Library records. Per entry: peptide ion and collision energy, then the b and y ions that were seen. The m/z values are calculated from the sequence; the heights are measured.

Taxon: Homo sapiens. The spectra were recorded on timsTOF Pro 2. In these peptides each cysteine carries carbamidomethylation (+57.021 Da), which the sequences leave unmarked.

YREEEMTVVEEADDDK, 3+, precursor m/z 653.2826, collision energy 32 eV
(262.140 0.186) "y2"
(320.172 0.210) "b2"
(377.167 0.323) "y3"
(419.674 0.144) "b6++"
(449.214 0.305) "b3"
(460.696 0.144) "y8++"
(470.197 0.210) "b7++"
(492.194 0.287) "y4"
(519.732 0.311) "b8++"
(563.231 0.407) "y5"
(569.266 0.347) "b9++"
(578.257 0.186) "b4"
(692.273 1.000) "y6"
(707.299 0.419) "b5"
(821.316 0.389) "y7"
(838.340 0.347) "b6"
(920.384 0.712) "y8"
(939.388 0.275) "b7"
(1019.453 0.204) "y9"
(1038.456 0.377) "b8"
(1137.525 0.066) "b9"
(1266.567 0.078) "b10"

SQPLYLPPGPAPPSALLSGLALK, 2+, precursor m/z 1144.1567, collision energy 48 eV
(331.234 0.229) "y3"
(426.235 0.367) "b4"
(589.298 0.504) "b5"
(702.382 1.000) "b6"
(799.435 0.376) "b7"

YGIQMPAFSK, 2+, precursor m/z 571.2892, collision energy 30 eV
(221.092 0.298) "b2"
(234.145 0.512) "y2"
(334.176 0.774) "b3"
(381.213 0.821) "y3"
(452.250 0.833) "y4"
(462.235 0.476) "b4"
(549.303 0.917) "y5"
(593.275 0.274) "b5"
(680.344 1.000) "y6"
(808.402 0.452) "y7"
(908.433 0.143) "b8"
(921.486 0.131) "y8"
(978.508 0.250) "y9"
(995.466 0.452) "b9"

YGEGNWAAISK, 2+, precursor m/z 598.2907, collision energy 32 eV
(221.092 1.000) "b2"
(234.145 0.758) "y2"
(347.229 0.758) "y3"
(350.135 0.712) "b3"
(407.156 0.591) "b4"
(418.266 1.000) "y4"
(489.303 1.000) "y5"
(521.199 0.470) "b5"
(675.382 0.909) "y6"
(707.278 0.515) "b6"
(778.315 0.151) "b7"
(789.425 0.606) "y7"
(846.447 0.909) "y8"
(849.353 0.394) "b8"
(962.437 0.485) "b9"
(975.489 0.742) "y9"
(1032.511 0.636) "y10"

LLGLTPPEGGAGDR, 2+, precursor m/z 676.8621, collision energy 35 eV
(227.175 0.130) "b2"
(284.197 0.271) "b3"
(347.167 0.079) "y3"
(397.281 0.267) "b4"
(475.226 0.155) "y5"
(498.329 0.321) "b5"
(532.247 0.144) "y6"
(595.381 0.195) "b6"
(661.290 0.036) "y7"
(758.343 0.159) "y8"
(855.396 1.000) "y9"
(956.443 0.209) "y10"
(1069.527 0.036) "y11"
(1126.549 0.040) "y12"

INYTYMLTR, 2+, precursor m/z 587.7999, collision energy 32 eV
(228.134 0.273) "b2"
(276.167 0.234) "y2"
(389.251 0.240) "y3"
(391.198 0.237) "b3"
(492.245 0.071) "b4"
(520.291 0.371) "y4"
(683.354 1.000) "y5"
(784.402 0.549) "y6"
(786.349 0.074) "b6"
(947.466 0.312) "y7"
(1061.508 0.160) "y8"

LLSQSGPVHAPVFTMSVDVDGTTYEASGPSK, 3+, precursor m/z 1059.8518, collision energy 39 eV
(388.219 0.522) "y4"
(475.251 0.543) "y5"
(546.288 0.500) "y6"
(667.367 0.848) "b13++"
(675.331 0.543) "y7"
(717.891 1.000) "b14++"
(783.411 0.565) "b15++"
(838.394 0.522) "y8"
(933.975 0.761) "b18++"
(939.442 0.239) "y9"